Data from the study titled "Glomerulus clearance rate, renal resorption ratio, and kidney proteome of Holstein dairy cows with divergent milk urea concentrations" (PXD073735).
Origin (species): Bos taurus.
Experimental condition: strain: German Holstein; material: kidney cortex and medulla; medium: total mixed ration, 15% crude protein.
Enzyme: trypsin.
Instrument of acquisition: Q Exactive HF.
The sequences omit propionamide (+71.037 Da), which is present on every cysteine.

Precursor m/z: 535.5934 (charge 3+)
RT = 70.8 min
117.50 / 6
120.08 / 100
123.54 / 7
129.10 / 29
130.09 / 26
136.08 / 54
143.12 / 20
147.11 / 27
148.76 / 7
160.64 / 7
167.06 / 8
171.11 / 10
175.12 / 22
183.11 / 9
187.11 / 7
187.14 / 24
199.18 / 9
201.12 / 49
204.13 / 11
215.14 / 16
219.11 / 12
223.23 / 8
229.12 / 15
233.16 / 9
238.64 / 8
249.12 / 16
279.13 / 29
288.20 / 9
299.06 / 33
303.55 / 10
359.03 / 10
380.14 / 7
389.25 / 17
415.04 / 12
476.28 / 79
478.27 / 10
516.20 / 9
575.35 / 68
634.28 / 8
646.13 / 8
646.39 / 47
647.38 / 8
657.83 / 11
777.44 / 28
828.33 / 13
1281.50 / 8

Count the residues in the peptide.
A total of 14 residues.

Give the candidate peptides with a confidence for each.
TTDYAFEMAVSTIR
Confidence in the match: secure

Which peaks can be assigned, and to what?
175.12: y(1) | 288.20: y(2) | 389.25: y(3) | 476.28: y(4) | 575.35: y(5) | 646.39: y(6) | 777.44: y(7) | 828.33: b(7) | 143.12: int. AV-CO | 171.11: int. AV | 187.14: int. TI-CO | 215.14: int. TI | 219.11: int. AF | 120.08: Imm-F | 136.08: Imm-Y

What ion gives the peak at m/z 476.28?
The ion observed at m/z 476.28 is y(4). It represents the last 4 residues (STIR), charge 1+.